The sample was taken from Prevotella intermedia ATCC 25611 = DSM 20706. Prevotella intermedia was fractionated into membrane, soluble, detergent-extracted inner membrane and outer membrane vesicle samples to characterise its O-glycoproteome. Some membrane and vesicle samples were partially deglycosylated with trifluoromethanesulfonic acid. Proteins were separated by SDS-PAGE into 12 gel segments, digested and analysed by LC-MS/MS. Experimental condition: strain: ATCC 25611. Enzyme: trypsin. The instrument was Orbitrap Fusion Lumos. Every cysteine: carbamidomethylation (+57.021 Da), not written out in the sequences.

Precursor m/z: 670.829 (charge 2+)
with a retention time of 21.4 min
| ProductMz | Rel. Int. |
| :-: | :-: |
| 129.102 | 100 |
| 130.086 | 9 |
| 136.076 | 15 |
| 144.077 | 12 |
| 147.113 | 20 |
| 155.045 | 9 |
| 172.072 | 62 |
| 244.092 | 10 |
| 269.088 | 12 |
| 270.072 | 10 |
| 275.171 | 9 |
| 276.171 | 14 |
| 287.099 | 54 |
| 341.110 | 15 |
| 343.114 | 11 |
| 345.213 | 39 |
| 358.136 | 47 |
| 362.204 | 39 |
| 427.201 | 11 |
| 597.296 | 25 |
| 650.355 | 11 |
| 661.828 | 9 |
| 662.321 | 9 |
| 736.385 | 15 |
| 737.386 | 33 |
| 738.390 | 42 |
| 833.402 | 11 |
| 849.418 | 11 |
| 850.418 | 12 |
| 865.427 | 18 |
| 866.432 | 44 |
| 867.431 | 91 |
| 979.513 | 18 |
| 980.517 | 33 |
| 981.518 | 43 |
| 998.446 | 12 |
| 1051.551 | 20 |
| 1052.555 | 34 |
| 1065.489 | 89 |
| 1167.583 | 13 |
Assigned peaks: 129.102 [y1-18] | 130.086 [y1-17] | 147.113 [y1] | 276.171 [b2] | 345.213 [y3] | 597.296 [y11(2+)] | 661.828 [precursor-18(2+)] | 662.321 [precursor-17(2+)] | 1065.489 [y10]
Ranked matches: {"FKGSNM[Dioxidation]LGEPTK": "tentative"}
Neutral mass: 1339.643 Da